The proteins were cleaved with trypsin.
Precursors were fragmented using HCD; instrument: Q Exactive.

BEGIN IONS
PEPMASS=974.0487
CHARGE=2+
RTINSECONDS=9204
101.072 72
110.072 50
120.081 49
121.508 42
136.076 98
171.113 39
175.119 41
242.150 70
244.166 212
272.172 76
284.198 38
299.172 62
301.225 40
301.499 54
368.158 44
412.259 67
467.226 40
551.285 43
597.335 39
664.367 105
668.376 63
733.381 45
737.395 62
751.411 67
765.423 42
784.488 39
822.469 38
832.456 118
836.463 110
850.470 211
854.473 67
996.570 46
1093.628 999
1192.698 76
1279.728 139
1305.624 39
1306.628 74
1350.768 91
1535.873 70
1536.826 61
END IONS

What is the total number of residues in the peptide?
20 residues in total.

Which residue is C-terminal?
K = lysine.

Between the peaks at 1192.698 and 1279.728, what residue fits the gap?
The gap amounts to 87.030; the matching residue is serine (S) at residue mass 87.032.

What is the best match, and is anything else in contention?
LGLQGGAASVPPDQLLSVPK (confident)

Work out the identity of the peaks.
101.072,Q immonium
171.113,b2
242.150,LQ internal
244.166,y2
284.198,b3
299.172,GLQ internal
412.259,b4
551.285,PPDQL internal
597.335,b7
664.367,PPDQLL internal
668.376,b8
737.395,b9-H2O
784.488,y7
832.456,y17 2+
836.463,b10-H2O
854.473,b10
996.570,y9
1093.628,y10
1192.698,y11
1279.728,y12
1350.768,y13

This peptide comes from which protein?
RAB6-interacting golgin (GORAB, A0A8V0YMR8, Gallus gallus), residues 55 to 74.

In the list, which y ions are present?
y2, y7, y9, y10, y11, y12, y13 and y17.

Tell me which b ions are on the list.
b2, b3, b4, b7, b8 and b10.

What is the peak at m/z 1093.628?
The identity of the m/z 1093.628 peak is y10: the last 10 residues (PPDQLLSVPK), charge 1+.